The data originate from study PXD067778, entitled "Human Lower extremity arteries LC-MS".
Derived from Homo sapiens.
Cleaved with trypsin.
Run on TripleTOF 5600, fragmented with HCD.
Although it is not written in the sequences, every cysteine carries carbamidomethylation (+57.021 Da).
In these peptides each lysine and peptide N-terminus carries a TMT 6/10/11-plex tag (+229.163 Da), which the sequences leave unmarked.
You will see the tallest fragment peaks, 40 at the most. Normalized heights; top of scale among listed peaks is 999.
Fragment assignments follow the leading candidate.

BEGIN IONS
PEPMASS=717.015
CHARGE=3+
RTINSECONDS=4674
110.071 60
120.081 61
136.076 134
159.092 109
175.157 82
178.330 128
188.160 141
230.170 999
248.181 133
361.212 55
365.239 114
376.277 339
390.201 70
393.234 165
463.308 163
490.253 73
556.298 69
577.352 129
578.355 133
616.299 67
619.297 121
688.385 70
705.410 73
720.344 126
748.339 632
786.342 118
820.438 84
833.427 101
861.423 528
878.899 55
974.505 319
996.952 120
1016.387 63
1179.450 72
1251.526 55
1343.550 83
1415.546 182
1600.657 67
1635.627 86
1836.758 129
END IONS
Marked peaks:
230.170: tag ion
376.277: y1
393.234: b1
136.076: Imm-Y
578.355: y3
365.239: a1
159.092: Imm-W
556.298: b2
878.899: y12^2
Leading candidate: YYWGGQYTWDMAK with a sodium ion in place of a proton (+21.982 Da) (unlocalised) (confidence 40%); alternatively something unlisted (confidence 60%)